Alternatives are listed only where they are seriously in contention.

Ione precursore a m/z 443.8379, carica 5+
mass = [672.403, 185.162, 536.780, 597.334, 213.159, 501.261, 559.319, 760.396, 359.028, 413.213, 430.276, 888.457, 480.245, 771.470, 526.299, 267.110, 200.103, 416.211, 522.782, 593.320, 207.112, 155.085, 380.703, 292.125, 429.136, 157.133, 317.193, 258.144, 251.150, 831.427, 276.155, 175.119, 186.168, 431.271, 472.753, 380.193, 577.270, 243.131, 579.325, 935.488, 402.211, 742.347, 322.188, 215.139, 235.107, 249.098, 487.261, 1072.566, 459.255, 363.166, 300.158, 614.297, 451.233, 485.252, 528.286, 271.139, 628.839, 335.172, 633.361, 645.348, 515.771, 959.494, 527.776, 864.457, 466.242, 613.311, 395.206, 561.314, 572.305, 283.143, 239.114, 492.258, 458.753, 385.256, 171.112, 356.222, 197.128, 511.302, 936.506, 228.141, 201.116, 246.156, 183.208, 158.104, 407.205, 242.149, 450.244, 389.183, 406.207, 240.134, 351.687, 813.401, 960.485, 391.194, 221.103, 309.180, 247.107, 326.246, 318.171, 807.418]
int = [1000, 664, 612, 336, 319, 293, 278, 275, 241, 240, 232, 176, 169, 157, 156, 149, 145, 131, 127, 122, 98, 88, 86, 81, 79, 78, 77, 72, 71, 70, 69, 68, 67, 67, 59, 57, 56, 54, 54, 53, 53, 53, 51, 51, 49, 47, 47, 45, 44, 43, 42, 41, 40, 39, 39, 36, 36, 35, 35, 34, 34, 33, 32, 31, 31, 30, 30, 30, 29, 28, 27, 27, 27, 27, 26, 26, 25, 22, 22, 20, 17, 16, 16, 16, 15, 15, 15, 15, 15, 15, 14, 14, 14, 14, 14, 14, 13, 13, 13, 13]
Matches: {"HKEHLGELGALAAGAYALHEK": "high"}
Elemental formula: C99H155N29O29 | Error: -0.6 ppm | Backbone bonds with an ion: 15 of 20 | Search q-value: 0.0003
Fragment ions:
200.103  internal AAG
207.112  y3²⁺
242.149  internal LGA
258.144  y2-H2O
271.139  internal AAGA
276.155  y2
300.158  internal LGE
322.188  internal ALH
351.687  b6²⁺
363.166  internal AGAY
380.193  internal EHL
380.703  y6²⁺
395.206  b3
407.205  b7-H2O²⁺
413.213  y3
416.211  b7²⁺
451.233  internal ALHE
472.753  b8²⁺
480.245  y9²⁺
485.252  internal YALH
492.258  b9-H2O²⁺
501.261  b9²⁺
515.771  y10²⁺
526.299  y4
527.776  b10-H2O²⁺
536.780  b10²⁺
572.305  y11²⁺
579.325  y5-H2O
593.320  b11²⁺
597.334  y5
628.839  b12²⁺
645.348  b5
760.396  y6
813.401  b7-H2O
888.457  y8
959.494  y9
1072.566  b10

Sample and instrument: This one is from Musa AAB Group. Sample details: material: fruit pulp; extract: phenol extraction, ammonium acetate precipitation, tryptic digest. Protein digestion was performed with trypsin. The measurements were made on Q Exactive.